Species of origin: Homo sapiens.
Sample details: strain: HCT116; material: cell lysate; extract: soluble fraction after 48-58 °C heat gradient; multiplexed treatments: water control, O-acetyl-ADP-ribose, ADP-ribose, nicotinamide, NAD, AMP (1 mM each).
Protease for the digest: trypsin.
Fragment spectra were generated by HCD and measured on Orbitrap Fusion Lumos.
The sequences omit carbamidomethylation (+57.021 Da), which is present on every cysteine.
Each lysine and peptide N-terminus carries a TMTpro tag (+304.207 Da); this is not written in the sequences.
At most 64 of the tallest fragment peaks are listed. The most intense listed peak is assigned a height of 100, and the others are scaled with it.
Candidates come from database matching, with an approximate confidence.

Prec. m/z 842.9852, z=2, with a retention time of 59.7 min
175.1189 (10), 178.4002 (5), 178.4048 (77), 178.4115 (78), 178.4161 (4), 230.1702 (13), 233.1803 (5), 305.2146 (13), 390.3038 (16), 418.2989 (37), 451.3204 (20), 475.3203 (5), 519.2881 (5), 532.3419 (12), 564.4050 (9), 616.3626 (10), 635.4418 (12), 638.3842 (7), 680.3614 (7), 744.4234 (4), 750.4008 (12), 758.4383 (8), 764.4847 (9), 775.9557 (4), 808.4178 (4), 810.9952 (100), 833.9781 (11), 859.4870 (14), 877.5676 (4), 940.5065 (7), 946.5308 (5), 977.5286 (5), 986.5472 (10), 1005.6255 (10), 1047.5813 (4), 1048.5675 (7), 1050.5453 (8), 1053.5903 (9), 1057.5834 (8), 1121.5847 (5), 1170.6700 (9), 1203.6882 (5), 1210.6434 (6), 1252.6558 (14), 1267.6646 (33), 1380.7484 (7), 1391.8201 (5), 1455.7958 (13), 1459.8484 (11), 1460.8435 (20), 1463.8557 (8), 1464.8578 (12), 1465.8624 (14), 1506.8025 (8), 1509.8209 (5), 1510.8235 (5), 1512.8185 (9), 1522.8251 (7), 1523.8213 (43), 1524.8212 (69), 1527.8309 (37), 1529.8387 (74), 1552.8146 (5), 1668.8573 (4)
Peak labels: 175.12: y1+ +R | 519.29: y5+ | 946.53: y9+ | 1047.58: y10+ +T | 1210.64: y11+ +Y | 1267.66: y12+ +G | 418.30: b1+ +L | 475.32: b2+ +G | 638.38: b3+ +Y | 940.51: b6+ +TSN | 1053.59: b7+ +L | 390.30: a1+ | 833.98: p-H2O++ | 305.21: whole tag
Interpretation: LGYTSNLISSGIR
How sure: firm, 99%
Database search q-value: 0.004
Measured neutral mass: 1683.956 Da
Termini: one end was not made by the enzyme
Residues the ladder does not order: S5-N6, S9-I12